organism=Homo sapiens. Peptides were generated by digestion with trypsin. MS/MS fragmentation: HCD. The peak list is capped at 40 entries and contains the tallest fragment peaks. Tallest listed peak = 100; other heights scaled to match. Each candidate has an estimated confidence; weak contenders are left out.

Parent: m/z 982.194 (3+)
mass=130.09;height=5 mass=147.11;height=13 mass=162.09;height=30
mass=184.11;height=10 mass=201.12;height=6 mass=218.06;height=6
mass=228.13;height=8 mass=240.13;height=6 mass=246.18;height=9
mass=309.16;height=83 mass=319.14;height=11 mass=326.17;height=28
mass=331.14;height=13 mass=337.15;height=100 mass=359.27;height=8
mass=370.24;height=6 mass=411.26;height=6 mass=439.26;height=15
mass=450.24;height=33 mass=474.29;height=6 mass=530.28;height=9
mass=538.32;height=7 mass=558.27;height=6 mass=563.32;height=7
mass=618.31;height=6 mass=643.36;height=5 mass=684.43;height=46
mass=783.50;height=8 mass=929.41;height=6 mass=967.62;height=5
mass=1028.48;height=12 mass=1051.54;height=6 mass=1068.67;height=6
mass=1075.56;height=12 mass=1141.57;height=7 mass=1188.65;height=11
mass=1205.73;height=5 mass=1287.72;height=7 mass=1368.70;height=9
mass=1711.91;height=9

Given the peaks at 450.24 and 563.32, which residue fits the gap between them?
Gap: 113.08 | Match: leucine or isoleucine (L/I) | Residue mass: 113.08

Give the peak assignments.
147.11 → y1 +K
246.18 → y2 +V
359.27 → y3 +L
474.29 → y4 +D
684.43 → y6 +PL
783.50 → y7 +V
967.62 → y9 +AL
1068.67 → y10 +T
1205.73 → y11 +H
1711.91 → y16
337.15 → b2 +[+42.0106]-FF
450.24 → b3 +I
563.32 → b4 +L
130.09 → y1-NH3
319.14 → b2-H2O
162.09 → a1
309.16 → a2
201.12 → IS internal
218.06 → C[+57.0215]G internal
228.13 → GLG internal
326.17 → PLD internal
331.14 → LC[+57.0215]G internal
439.26 → PLDL internal
538.32 → PLDLV internal

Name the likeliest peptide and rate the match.
1) [+42.0106]-FFILC[+57.0215]GLGGIISC[+57.0215]GTTHTALVPLDLVK, probability 99%